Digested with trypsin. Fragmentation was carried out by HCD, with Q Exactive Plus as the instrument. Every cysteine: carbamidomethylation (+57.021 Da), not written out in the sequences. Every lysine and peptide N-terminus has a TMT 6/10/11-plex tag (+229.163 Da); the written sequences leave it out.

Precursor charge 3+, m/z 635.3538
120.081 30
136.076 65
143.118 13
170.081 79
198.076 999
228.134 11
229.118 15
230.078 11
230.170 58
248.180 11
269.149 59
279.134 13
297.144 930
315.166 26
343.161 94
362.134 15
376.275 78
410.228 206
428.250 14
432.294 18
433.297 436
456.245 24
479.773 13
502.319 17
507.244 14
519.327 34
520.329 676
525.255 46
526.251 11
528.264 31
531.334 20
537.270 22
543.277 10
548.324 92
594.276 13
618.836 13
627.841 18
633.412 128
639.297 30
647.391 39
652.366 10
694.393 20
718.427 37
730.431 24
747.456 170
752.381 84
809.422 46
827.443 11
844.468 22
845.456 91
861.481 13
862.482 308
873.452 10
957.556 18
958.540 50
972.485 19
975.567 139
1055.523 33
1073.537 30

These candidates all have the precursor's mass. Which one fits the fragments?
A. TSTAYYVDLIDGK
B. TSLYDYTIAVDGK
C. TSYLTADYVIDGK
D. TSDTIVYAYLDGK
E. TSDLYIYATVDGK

Pick B, TSLYDYTIAVDGK.

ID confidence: 99%
Interpreted peaks:
136.076 → imm Y
230.170 → tag ion
376.275 → y1
433.297 → y2
531.334 → b3
548.324 → y3
647.391 → y4
694.393 → b4
718.427 → y5
809.422 → b5
972.485 → b6
1055.523 → b7-H2O
1073.537 → b7